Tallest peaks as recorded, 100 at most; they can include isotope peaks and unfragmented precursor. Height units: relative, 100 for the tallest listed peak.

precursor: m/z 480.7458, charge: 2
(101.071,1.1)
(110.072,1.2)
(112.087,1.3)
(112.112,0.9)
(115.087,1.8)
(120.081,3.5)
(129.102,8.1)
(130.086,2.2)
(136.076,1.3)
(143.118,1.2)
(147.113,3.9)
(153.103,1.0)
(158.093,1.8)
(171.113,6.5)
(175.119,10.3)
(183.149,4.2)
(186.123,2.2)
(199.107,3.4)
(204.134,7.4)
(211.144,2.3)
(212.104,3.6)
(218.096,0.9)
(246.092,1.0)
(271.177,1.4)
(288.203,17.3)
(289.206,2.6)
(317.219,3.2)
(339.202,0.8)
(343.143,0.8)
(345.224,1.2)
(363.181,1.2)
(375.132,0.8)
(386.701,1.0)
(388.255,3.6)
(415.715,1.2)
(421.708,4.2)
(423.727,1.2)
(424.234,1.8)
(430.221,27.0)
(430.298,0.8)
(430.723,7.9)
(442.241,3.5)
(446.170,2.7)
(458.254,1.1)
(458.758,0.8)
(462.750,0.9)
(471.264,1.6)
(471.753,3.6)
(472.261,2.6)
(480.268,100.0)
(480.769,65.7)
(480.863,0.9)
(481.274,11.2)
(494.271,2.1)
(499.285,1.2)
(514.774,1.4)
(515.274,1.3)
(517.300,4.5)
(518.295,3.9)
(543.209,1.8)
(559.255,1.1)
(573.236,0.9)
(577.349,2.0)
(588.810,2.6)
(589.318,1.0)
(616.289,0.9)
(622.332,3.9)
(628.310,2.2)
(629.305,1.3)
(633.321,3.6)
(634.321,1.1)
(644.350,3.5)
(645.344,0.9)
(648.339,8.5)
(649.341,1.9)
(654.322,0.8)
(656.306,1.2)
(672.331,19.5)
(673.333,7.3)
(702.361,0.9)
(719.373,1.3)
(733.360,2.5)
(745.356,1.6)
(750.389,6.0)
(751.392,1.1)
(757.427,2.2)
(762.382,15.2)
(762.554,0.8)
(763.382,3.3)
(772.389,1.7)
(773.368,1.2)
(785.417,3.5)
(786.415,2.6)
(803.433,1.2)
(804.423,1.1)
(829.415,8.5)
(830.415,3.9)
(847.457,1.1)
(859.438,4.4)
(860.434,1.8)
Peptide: TPNMEALGK - 0.99
Mods: none
Precursor error: +2.5 ppm
Organism: Akkermansia muciniphila
Order not fixed by the main ion series: none
Fragment ions: 147.113 = y(1); 204.134 = y(2); 317.219 = y(3); 388.255 = y(4); 517.300 = y(5); 648.339 = y(6); 762.382 = y(7); 859.438 = y(8); 430.221 = y(8) 2+; 199.107 = b(2); 573.236 = b(5); 129.102 = y(1)-H2O; 130.086 = y(1)-NH3; 186.123 = y(2)-H2O; 499.285 = y(5)-H2O; 745.356 = y(7)-NH3; 421.708 = y(8)-NH3 2+; 171.113 = a(2); 343.143 = internal-PNM; 375.132 = internal-NME; 446.170 = internal-NMEA; 656.306 = internal-PNMEAL; 430.723 = y(8) 2+ 13C; 649.341 = y(6) 13C; 763.382 = y(7) 13C

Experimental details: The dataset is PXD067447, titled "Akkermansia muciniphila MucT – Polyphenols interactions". Species sampled: Akkermansia muciniphila ATCC BAA-835. Sample conditions: strain: MucT (ATCC BAA-835); material: cells; medium: basal medium; treatment: vehicle control; time: 21 h. The proteins underwent trypsin digestion. Measured on Orbitrap Exploris 480 (HCD).